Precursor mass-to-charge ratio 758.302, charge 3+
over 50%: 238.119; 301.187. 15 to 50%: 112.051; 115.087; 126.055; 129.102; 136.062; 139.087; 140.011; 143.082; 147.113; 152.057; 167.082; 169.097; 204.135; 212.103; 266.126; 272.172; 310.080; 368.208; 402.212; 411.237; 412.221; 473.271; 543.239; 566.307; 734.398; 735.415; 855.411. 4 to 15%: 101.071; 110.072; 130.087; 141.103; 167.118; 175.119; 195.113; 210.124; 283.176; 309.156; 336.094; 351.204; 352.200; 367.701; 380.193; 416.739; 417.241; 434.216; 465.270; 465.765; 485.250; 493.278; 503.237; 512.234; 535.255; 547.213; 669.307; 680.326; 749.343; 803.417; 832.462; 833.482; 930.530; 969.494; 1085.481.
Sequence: AAS(+79.97)PALSDVDT(+79.97)PSS(+79.97)PAHQPGK - likely / AAS(+79.97)PALS(+79.97)DVDTPSS(+79.97)PAHQPGK - unlikely
Protein: INO80 chromatin remodeling complex (NCU01362, Q1K6N4)
Residues: 9-29
Taxon: Neurospora crassa
Measured neutral mass: 2271.884 Da
Fragment annotation (top candidate): y1 at 147.11, y2 at 204.14, y3 at 301.19, y5 at 566.31, y7 at 734.40, y7 2+ at 367.70, y10 at 1085.48, y10 2+ at 543.24, b2 at 143.08, b3 at 310.08, y1-H2O at 129.10, y1-NH3 at 130.09, y3-H2O at 283.18, y4-H2O at 411.24, y4-NH3 at 412.22, y8-H3PO4 at 803.42, y8-H3PO4 2+ at 402.21, b3-H3PO4 at 212.10, b4-H3PO4 at 309.16, b5-H3PO4 at 380.19, b6-H3PO4 at 493.28, a2 at 115.09, internal-AS(+79.97)P at 336.09, internal-PAHQ at 434.22, Q immonium at 101.07, H immonium at 110.07

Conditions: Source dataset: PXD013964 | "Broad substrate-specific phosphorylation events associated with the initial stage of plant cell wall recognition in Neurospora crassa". The sample analysed here came from Neurospora crassa. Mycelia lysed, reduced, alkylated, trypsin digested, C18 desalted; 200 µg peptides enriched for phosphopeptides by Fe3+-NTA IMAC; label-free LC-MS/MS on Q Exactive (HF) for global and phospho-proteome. Conditions of this sample: strain: FGSC 2489; genotype: wild type; medium: Vogel's salts, pre-grown on 2% sucrose; treatment: glucomannodextrins; dose: 2 mM; time: 2 minute; extract: IMAC phosphopeptide enrichment. Proteins were cut into peptides with trypsin.